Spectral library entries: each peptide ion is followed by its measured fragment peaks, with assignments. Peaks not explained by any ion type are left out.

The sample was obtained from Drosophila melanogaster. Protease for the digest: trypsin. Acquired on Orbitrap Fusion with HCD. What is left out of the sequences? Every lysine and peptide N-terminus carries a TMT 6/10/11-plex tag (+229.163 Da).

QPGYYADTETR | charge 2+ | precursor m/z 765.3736
> {136.076, 1230} (Y immonium)
> {155.081, 641} (internal PG)
> {158.092, 723} (y1-17)
> {175.119, 2313} (y1)
> {230.170, 7964} (cleaved tag)
> {231.097, 329} (internal TE)
> {259.140, 1317} (y2-17)
> {276.166, 5938} (y2)
> {318.144, 1412} (internal PGY)
> {330.233, 7764} (a1)
> {350.134, 389} (internal YAD)
> {358.228, 10000} (b1)
> {405.209, 369} (y3)
> {455.281, 238} (b2)
> {481.208, 646} (internal PGYY)
> {488.246, 298} (y4-18)
> {489.230, 301} (y4-17)
> {506.256, 7544} (y4)
> {512.303, 888} (b3)
> {552.245, 685} (internal PGYYA)
> {604.257, 300} (y5-17)
> {621.287, 468} (y5)
> {647.371, 779} (a4)
> {667.272, 1412} (internal PGYYAD)
> {675.366, 2087} (b4)
> {692.321, 707} (y6)
> {756.863, 551} (precursor-17(2+))
> {810.435, 312} (a5)
> {838.430, 1149} (b5)
> {855.384, 841} (y7)
> {909.467, 563} (b6)
> {1007.468, 233} (b7-17)
> {1018.448, 462} (y8)
> {1024.494, 1609} (b7)
> {1075.469, 965} (y9)
> {1125.542, 250} (b8)
> {1154.511, 461} (y10-18)
> {1155.499, 587} (y10-17)
> {1172.522, 7383} (y10)
> {1254.585, 364} (b9)
ID confidence: 99%

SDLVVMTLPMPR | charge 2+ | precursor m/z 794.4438
> {158.092, 640} (y1-17)
> {175.118, 1523} (y1)
> {229.100, 489} (internal PM)
> {230.170, 7600} (cleaved tag)
> {255.144, 7515} (y2-17)
> {272.171, 2096} (y2)
> {289.206, 1024} (a1)
> {317.201, 1454} (b1)
> {386.184, 493} (y3-17)
> {432.228, 10000} (b2)
> {483.237, 1786} (y4-17)
> {500.263, 3032} (y4)
> {517.317, 905} (a3)
> {545.312, 4857} (b3)
> {613.347, 1141} (y5)
> {616.385, 1150} (a4)
> {644.380, 7005} (b4)
> {714.395, 992} (y6)
> {715.453, 515} (a5)
> {743.448, 5890} (b5)
> {785.436, 443} (precursor-18(2+))
> {785.938, 698} (precursor-18(2+) 13C)
> {845.435, 1633} (y7)
> {874.488, 2590} (b6)
> {944.503, 2301} (y8)
> {957.525, 2646} (b7-18)
> {975.536, 2622} (b7)
> {1043.569, 1742} (y9)
> {1070.608, 1382} (b8-18)
> {1088.619, 931} (b8)
> {1156.654, 3123} (y10)
> {1157.657, 3630} (y10 13C)
> {1271.680, 880} (y11)
> {1272.684, 1119} (y11 13C)
ID confidence: 99%

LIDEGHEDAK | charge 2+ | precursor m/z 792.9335
> {230.170, 10000} (cleaved tag)
> {315.258, 3094} (a1)
> {324.129, 299} (internal EGH)
> {343.253, 5659} (b1)
> {376.275, 2474} (y1)
> {414.723, 284} (y5(2+))
> {428.342, 730} (a2)
> {439.156, 500} (internal DEGH)
> {447.311, 8462} (y2)
> {456.337, 2279} (b2)
> {562.338, 2682} (y3)
> {569.781, 320} (b8(2+))
> {571.364, 7247} (b3)
> {621.810, 302} (y9(2+))
> {672.411, 926} (a4)
> {673.370, 391} (y4-18)
> {691.381, 2416} (y4)
> {700.406, 2392} (b4)
> {729.432, 324} (a5)
> {757.427, 1951} (b5)
> {783.928, 863} (precursor-18(2+))
> {828.440, 1511} (y5)
> {866.491, 1333} (a6)
> {885.461, 2561} (y6)
> {894.486, 1578} (b6)
> {995.534, 482} (a7)
> {996.489, 755} (y7-18)
> {1014.503, 2659} (y7)
> {1023.528, 1448} (b7)
> {1120.543, 256} (b8-18)
> {1129.529, 1878} (y8)
> {1138.554, 3979} (b8)
> {1209.591, 618} (b9)
> {1242.613, 1425} (y9)
ID confidence: 99%

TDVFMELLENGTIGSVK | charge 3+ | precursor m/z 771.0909
> {120.081, 5156} (F immonium)
> {230.169, 6611} (cleaved tag)
> {243.133, 464} (internal EL)
> {261.090, 918} (internal ME)
> {376.274, 10000} (y1)
> {446.243, 1334} (b2)
> {475.343, 1625} (y2)
> {545.312, 1896} (b3)
> {562.375, 1689} (y3)
> {601.386, 500} (y4-18)
> {619.396, 9702} (y4)
> {692.379, 5786} (b4)
> {732.479, 2382} (y5)
> {823.420, 2810} (b5)
> {952.462, 9097} (b6)
> {1065.546, 5396} (b7)
> {1178.627, 2164} (b8)
ID confidence: 99%

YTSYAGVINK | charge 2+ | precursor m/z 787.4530
> {136.075, 631} (Y immonium)
> {230.170, 10000} (cleaved tag)
> {365.237, 1188} (a1)
> {376.274, 1888} (y1)
> {393.232, 1919} (b1)
> {490.317, 2290} (y2)
> {494.280, 1099} (b2)
> {581.311, 1589} (b3)
> {603.401, 1672} (y3)
> {716.380, 786} (a4)
> {744.375, 1584} (b4)
> {759.490, 1891} (y5)
> {815.412, 1375} (b5)
> {830.528, 1427} (y6)
> {872.433, 2092} (b6)
> {943.508, 816} (a7)
> {971.501, 2010} (b7)
> {993.589, 572} (y7)
> {1080.622, 811} (y8)
> {1084.584, 673} (b8)
> {1181.671, 1265} (y9)
ID confidence: 99%